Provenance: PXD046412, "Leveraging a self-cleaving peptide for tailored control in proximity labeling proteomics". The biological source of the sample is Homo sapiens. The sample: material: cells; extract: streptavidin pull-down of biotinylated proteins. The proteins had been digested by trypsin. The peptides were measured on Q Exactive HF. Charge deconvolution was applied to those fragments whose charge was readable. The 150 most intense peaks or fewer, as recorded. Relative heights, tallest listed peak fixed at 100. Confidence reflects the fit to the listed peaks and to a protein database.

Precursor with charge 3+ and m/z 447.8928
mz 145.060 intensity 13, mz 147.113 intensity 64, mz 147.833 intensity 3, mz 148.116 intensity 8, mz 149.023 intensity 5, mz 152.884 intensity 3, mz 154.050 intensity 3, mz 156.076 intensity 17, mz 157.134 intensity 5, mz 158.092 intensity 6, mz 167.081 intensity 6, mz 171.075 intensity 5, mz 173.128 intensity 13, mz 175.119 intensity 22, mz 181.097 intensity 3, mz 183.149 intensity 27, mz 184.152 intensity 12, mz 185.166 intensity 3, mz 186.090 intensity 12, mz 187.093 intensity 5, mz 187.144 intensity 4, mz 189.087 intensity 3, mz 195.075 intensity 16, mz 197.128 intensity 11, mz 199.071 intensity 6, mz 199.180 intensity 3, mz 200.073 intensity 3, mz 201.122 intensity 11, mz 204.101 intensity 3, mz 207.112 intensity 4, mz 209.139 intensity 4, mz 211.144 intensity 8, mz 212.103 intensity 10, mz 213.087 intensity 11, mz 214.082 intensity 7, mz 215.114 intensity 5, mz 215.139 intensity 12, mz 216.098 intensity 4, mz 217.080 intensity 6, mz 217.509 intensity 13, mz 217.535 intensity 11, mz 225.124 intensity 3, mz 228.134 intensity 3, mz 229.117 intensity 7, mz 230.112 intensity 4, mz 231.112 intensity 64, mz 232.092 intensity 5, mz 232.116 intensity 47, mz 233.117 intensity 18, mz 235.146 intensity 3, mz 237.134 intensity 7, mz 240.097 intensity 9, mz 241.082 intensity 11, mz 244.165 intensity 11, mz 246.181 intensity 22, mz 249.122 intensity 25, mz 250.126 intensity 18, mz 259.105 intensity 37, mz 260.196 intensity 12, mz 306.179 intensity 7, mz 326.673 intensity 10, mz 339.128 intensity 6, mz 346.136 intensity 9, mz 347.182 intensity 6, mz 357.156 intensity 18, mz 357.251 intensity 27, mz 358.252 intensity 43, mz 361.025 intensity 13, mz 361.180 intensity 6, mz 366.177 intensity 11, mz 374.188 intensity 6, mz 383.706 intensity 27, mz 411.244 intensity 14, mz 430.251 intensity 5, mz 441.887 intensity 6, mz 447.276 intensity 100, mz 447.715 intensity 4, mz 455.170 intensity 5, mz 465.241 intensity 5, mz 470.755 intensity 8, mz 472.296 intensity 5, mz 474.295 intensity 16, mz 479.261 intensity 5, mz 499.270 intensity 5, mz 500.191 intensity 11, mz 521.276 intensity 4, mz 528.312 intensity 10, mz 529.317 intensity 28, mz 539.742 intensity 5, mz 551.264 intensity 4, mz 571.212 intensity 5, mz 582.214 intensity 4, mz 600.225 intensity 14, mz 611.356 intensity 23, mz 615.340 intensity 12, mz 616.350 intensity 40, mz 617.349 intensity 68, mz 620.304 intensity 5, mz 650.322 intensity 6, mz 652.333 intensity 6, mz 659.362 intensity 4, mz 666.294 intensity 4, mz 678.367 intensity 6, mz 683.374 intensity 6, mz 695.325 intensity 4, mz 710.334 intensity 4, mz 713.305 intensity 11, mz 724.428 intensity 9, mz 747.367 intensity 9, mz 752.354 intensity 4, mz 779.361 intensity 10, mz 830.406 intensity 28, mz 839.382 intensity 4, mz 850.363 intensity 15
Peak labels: y1 = 147.113, y5 = 611.356, y2 = 246.181, y4 = 474.295, b8-H2O = 850.363, b6-H2O = 600.225, b2-NH3 = 241.082, b7-H2O = 713.305, y6 = 724.428, b2-H2O = 240.097, y8^2 = 470.755, y1 M+1 = 148.116, y5^2 = 306.179, parent-H2O^3 = 441.887, b10-H2O^2 = 539.742, y9^2 = 499.270, a2 = 230.112
Assignment: QESGSEIHVEVK
Est. probability: 99%
Modifications: none; Formula: C56H92N16O22; Theoretical neutral mass: 1340.6572 Da; Error: -0.5 ppm; Intensity explained: 17%; Backbone bonds with an ion: 7 of 11; Protein: Proliferation marker protein Ki-67 (MKI67, P46013); Location: 561-572; Observed mass: 1340.657 Da